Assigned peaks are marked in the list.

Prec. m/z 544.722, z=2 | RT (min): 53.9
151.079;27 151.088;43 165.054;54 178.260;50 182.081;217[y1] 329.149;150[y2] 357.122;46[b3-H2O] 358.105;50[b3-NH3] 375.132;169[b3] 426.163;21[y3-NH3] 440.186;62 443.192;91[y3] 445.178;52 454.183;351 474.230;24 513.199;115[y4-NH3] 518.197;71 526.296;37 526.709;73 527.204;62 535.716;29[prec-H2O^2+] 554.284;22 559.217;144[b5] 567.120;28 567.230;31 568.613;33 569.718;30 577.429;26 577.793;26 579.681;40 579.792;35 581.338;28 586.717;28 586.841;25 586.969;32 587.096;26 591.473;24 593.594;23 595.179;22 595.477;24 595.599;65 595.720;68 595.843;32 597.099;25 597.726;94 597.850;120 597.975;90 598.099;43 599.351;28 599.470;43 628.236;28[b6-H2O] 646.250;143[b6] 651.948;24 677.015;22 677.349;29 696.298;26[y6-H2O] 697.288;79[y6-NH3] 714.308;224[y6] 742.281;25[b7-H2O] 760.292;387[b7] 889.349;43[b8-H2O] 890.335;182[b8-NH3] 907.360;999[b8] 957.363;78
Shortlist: {"QMDPSSNFY": "99%"}
Modifications: none; Molecular formula: C47H65N11O17S; Protein match: Ras-GEF domain-containing family member 1B (RASGEF1B, Q0VAM2); Position in protein: 338-346; Species: Homo sapiens; Precursor neutral mass: 1087.429 Da; Residues the ladder does not order: Q1-D3, P4-S5

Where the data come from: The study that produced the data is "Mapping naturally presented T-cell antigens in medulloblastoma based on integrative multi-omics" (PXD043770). Material from Homo sapiens was analysed. Sample details: material: brain tumor tissue; clinical group: medulloblastoma; extract: HLA class I immunoprecipitation (W6/32). The samples were not digested with a protease. Acquired on Orbitrap Fusion Lumos with CID.